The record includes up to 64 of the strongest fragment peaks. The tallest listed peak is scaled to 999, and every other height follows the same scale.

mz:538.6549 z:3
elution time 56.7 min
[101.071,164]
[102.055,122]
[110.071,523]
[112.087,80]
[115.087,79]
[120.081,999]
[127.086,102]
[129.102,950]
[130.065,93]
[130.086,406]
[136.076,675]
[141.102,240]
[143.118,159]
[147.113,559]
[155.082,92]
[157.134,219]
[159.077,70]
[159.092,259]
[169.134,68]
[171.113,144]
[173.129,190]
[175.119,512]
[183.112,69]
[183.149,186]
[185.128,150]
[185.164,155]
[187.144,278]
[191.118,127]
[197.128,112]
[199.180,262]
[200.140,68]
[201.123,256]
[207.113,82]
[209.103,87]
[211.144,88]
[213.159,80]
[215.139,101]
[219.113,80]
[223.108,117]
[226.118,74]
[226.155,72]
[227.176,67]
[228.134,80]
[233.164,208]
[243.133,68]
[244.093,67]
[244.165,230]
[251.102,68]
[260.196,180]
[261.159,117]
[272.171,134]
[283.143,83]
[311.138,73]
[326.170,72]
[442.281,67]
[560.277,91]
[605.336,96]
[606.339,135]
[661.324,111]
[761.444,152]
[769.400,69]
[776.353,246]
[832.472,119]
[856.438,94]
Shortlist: {"KKPLDVTASSLVDLK": "high"}
PTMs: none
Chemical formula: C72H128N18O23
Monoisotopic mass: 1612.9400 Da
Precursor mass error: +1.8 ppm
Matched intensity: 21%
Backbone bonds with an ion: 5 of 14
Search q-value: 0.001
Protein match: Coiled-coil domain-containing protein 174 (CCDC174, Q6PII3)
Neutral mass: 1612.943 Da
Annotated peaks:
[101.071,164] n/a
[102.055,122] n/a
[110.071,523] n/a
[112.087,80] n/a
[115.087,79] n/a
[120.081,999] n/a
[127.086,102] n/a
[129.102,950] b2 2+
[130.065,93] n/a
[130.086,406] y1-NH3
[136.076,675] n/a
[141.102,240] n/a
[143.118,159] n/a
[147.113,559] y1
[155.082,92] n/a
[157.134,219] n/a
[159.077,70] n/a
[159.092,259] n/a
[169.134,68] n/a
[171.113,144] n/a
[173.129,190] n/a
[175.119,512] n/a
[183.112,69] n/a
[183.149,186] n/a
[185.128,150] n/a
[185.164,155] n/a
[187.144,278] n/a
[191.118,127] n/a
[197.128,112] n/a
[199.180,262] n/a
[200.140,68] n/a
[201.123,256] n/a
[207.113,82] n/a
[209.103,87] n/a
[211.144,88] n/a
[213.159,80] n/a
[215.139,101] n/a
[219.113,80] n/a
[223.108,117] n/a
[226.118,74] n/a
[226.155,72] n/a
[227.176,67] n/a
[228.134,80] n/a
[233.164,208] n/a
[243.133,68] n/a
[244.093,67] n/a
[244.165,230] n/a
[251.102,68] n/a
[260.196,180] y2
[261.159,117] n/a
[272.171,134] n/a
[283.143,83] n/a
[311.138,73] n/a
[326.170,72] internal PLD
[442.281,67] n/a
[560.277,91] n/a
[605.336,96] n/a
[606.339,135] n/a
[661.324,111] n/a
[761.444,152] y7
[769.400,69] n/a
[776.353,246] n/a
[832.472,119] y8
[856.438,94] n/a

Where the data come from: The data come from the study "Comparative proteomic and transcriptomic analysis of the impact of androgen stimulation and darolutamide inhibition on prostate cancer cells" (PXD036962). Taxon: Homo sapiens. Sample details: strain: VCaP; material: prostate cancer cell line. Enzyme used for proteolysis: trypsin. Fragmentation was carried out by HCD, with Q Exactive Plus as the instrument.